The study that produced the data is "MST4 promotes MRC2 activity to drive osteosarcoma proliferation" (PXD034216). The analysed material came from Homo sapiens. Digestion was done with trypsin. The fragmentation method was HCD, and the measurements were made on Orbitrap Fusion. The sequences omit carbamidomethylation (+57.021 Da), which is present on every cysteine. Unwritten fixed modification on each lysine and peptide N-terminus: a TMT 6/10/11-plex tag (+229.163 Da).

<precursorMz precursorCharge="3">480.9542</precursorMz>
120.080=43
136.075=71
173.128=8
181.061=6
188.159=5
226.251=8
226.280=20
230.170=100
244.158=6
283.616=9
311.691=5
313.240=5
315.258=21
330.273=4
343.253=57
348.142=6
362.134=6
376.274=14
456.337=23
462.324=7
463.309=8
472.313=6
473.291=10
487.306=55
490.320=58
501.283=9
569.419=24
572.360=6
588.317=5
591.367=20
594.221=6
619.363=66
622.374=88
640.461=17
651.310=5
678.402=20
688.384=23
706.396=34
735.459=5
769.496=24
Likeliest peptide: LFESLYT[-18.0106]K [highly likely]
Modified residues: dehydration on T7
Monoisotopic mass: 1439.8430 Da
Error: -1.5 ppm
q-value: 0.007
Protein's organism: Homo sapiens
Observed mass: 1439.841 Da
Order taken from the database: Y6-T7
Annotated peaks:
120.080=43 <imm. F>
136.075=71 <imm. Y>
173.128=8 <unassigned>
181.061=6 <unassigned>
188.159=5 <unassigned>
226.251=8 <unassigned>
226.280=20 <unassigned>
230.170=100 <intact tag>
244.158=6 <unassigned>
283.616=9 <unassigned>
311.691=5 <y(3)++>
313.240=5 <unassigned>
315.258=21 <a(1)>
330.273=4 <unassigned>
343.253=57 <b(1)>
348.142=6 <unassigned>
362.134=6 <unassigned>
376.274=14 <y(1)>
456.337=23 <unassigned>
462.324=7 <a(2)>
463.309=8 <unassigned>
472.313=6 <b(2)-H2O>
473.291=10 <unassigned>
487.306=55 <unassigned>
490.320=58 <b(2)>
501.283=9 <unassigned>
569.419=24 <unassigned>
572.360=6 <unassigned>
588.317=5 <unassigned>
591.367=20 <a(3)>
594.221=6 <unassigned>
619.363=66 <b(3)>
622.374=88 <y(3)>
640.461=17 <unassigned>
651.310=5 <unassigned>
678.402=20 <a(4)>
688.384=23 <b(4)-H2O>
706.396=34 <b(4)>
735.459=5 <y(4)>
769.496=24 <unassigned>